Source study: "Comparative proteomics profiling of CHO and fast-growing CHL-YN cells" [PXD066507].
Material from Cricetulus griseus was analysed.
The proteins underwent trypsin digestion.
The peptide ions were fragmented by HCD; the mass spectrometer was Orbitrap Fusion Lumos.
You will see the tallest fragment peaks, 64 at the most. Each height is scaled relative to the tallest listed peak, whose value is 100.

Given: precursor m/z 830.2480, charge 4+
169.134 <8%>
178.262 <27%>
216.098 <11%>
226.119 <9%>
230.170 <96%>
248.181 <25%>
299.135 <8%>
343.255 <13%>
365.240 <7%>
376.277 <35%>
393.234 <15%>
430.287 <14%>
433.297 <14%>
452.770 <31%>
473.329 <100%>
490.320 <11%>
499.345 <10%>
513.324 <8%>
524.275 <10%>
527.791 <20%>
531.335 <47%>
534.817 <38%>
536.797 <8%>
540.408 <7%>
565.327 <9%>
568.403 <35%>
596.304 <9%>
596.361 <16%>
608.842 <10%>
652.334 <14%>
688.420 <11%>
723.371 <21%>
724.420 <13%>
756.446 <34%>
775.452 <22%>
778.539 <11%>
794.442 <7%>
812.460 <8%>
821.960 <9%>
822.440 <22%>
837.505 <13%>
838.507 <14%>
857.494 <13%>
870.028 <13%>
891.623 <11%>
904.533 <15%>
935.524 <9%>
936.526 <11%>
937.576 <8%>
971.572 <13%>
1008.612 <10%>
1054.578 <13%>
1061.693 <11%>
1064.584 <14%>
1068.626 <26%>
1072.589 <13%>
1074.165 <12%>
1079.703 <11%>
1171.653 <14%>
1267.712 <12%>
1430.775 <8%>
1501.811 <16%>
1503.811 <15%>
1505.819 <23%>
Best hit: [TMT6plex]-ISTPQTNTVPIK[TMT6plex]PLISTPPVSSQPK[TMT6plex] - almost certain
Mods: a TMT 6/10/11-plex tag on the N-terminus, a TMT 6/10/11-plex tag on K12 and a TMT 6/10/11-plex tag on K25
Elemental formula: C142[13C]12H260N33[15N]3O43
Mass error: +1.5 ppm
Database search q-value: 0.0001
Observed mass: 3316.963 Da
Peak identities: y1 at 376.277, y2 at 473.329, y4 at 688.420, y5 at 775.452, y7 at 971.572, y8 at 1068.626, y8^2 at 534.817, y16^2 at 1074.165, b1 at 343.255, b2 at 430.287, b3 at 531.335, b5 at 756.446, b6 at 857.494, b8 at 1072.589, b9 at 1171.653, b12^2 at 870.028, b3-H2O at 513.324, b8-H2O at 1054.578, PIK[TMT6plex] internal at 568.403, PPVSSQ internal at 596.304, PIK[TMT6plex]PL internal at 778.539, PIK[TMT6plex]PLI internal at 891.623, tag ion at 230.170